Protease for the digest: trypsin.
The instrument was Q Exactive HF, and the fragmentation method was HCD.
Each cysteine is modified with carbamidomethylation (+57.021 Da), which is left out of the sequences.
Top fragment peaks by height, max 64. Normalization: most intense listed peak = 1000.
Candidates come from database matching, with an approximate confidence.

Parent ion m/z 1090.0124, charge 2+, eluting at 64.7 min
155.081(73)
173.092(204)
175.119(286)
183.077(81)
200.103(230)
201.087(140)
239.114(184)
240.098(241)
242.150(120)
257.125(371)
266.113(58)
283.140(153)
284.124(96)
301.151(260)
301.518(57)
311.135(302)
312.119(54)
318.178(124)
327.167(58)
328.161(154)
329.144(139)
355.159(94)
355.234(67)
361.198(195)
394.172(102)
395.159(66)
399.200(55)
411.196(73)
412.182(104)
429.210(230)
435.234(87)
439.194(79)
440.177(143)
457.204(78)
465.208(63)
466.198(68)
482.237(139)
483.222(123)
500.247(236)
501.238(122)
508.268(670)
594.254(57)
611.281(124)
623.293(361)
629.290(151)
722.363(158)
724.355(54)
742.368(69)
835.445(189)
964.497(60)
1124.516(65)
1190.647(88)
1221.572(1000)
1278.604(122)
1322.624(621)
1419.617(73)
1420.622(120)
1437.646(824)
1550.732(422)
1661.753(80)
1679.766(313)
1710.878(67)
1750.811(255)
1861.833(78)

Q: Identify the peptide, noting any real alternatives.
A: TAQQAEIDTPCELVDFWR
Est. probability: 0.99

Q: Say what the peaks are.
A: {"155.081": "b2-H2O", "173.092": "b2", "175.119": "y1", "183.077": "internal AE-H2O", "200.103": "internal AQ", "201.087": "internal AE", "257.125": "internal QQ", "283.140": "b3-H2O", "284.124": "b3-NH3", "301.151": "b3", "311.135": "internal QAE-H2O", "328.161": "internal AQQ", "329.144": "internal QAE", "361.198": "y2", "399.200": "internal AQQA", "411.196": "b4-H2O", "412.182": "b4-NH3", "429.210": "b4", "457.204": "internal QQAE", "482.237": "b5-H2O", "483.222": "b5-NH3", "500.247": "b5", "508.268": "y3", "623.293": "y4", "629.290": "b6", "722.363": "y5", "742.368": "b7", "835.445": "y6", "964.497": "y7", "1124.516": "y8", "1221.572": "y9", "1322.624": "y10", "1420.622": "y11-NH3", "1437.646": "y11", "1550.732": "y12", "1661.753": "y13-H2O", "1679.766": "y13", "1750.811": "y14", "1861.833": "y15-NH3"}

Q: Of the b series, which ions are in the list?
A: b2, b3, b4, b5, b6 and b7.

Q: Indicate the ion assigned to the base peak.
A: m/z 1221.572 represents y9, namely the last 9 residues (PCELVDFWR), charge 1+.

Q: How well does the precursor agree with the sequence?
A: The calculated value is m/z 1090.0099, and the resulting error is +2.3 ppm.